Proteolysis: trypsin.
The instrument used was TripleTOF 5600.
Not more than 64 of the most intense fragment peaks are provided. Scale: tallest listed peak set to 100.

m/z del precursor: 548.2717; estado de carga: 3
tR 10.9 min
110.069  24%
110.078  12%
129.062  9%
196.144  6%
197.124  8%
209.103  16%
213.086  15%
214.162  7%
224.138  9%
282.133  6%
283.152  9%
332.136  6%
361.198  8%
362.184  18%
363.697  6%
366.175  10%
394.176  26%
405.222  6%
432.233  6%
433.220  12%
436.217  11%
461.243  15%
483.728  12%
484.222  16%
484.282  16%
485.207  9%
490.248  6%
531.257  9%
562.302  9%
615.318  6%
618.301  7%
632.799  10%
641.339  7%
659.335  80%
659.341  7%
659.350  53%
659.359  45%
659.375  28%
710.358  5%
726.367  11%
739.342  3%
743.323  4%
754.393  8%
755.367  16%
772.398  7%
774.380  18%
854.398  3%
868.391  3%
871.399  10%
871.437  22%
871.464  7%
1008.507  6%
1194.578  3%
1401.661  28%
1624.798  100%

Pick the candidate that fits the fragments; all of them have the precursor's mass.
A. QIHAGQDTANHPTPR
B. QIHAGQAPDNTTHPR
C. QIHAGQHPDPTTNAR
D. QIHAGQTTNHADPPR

(C)

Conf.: high
Assigned peaks: {"110.069": "immonium H", "224.138": "b2-H2O", "361.198": "b3-H2O", "362.184": "b3-NH3", "432.233": "b4-H2O", "433.220": "b4-NH3", "436.217": "y8^2", "461.243": "y4", "483.728": "b9-H2O^2", "484.222": "b9-NH3^2", "490.248": "b5-NH3", "562.302": "y5", "618.301": "b6-NH3", "632.799": "y12^2", "641.339": "y6-H2O", "659.350": "y6", "755.367": "b7-NH3", "772.398": "b7", "774.380": "y7", "854.398": "y8-NH3", "871.437": "y8", "1401.661": "y13"}